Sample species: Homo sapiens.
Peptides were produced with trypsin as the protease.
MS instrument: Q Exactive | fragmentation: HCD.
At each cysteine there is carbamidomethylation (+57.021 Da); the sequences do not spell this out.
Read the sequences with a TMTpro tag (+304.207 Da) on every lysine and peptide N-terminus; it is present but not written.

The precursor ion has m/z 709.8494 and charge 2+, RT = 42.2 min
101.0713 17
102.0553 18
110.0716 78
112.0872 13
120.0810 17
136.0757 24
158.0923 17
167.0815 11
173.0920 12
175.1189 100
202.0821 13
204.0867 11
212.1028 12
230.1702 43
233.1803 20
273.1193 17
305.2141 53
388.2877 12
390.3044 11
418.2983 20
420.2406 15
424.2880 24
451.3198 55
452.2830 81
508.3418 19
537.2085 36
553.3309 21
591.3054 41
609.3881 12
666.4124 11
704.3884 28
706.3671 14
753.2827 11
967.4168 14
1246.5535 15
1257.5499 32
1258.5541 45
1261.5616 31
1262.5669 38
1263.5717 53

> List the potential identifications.
FTISESCDR (very strong)

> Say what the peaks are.
102.0553 (immonium E) | 112.0872 (immonium R-NH3) | 120.0810 (immonium F) | 158.0923 (y_1-NH3+) | 175.1189 (y_1+) | 273.1193 (y_2-NH3+) | 305.2141 (cleaved tag) | 424.2880 (a_1+) | 452.2830 (b_1+) | 537.2085 (y_4+) | 553.3309 (b_2+) | 666.4124 (b_3+) | 753.2827 (y_6+) | 967.4168 (y_8+)

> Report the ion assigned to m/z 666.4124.
m/z 666.4124 is b_3+: the first 3 residues (FTI), charge 1+.

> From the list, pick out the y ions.
y1, y4, y6 and y8.

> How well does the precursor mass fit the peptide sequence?
Theoretical m/z = 709.8489, thus error = +0.7 ppm.